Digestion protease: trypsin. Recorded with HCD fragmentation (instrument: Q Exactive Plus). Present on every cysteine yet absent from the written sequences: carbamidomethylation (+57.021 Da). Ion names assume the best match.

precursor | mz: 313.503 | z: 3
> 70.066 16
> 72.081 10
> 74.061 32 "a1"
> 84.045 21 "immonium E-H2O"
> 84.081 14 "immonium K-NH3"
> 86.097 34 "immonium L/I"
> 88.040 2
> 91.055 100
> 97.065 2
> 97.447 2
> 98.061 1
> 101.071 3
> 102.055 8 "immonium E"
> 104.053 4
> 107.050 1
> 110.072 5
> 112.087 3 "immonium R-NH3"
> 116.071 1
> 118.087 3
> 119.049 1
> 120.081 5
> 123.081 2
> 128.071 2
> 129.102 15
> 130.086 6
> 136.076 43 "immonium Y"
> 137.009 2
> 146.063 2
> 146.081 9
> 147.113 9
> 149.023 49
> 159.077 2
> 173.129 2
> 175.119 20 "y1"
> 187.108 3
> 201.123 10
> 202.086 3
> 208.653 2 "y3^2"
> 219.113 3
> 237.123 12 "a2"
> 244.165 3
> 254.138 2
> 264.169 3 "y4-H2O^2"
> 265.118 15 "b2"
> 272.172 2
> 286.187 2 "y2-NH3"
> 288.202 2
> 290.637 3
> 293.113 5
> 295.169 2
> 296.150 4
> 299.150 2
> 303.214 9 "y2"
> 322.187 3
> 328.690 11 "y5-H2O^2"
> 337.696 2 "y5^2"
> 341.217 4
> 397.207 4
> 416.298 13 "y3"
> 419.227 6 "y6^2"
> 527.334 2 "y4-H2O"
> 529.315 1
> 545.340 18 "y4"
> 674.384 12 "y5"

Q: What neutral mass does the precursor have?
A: 937.487 Da [(m/z − 1.00728) × 3].

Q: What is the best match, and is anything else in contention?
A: TYEELKR
Certainty: 99%

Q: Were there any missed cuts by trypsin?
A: Missed cleavages: 1; C-terminal to K6.

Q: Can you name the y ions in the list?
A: y1, y2, y3, y4, y5 and y6.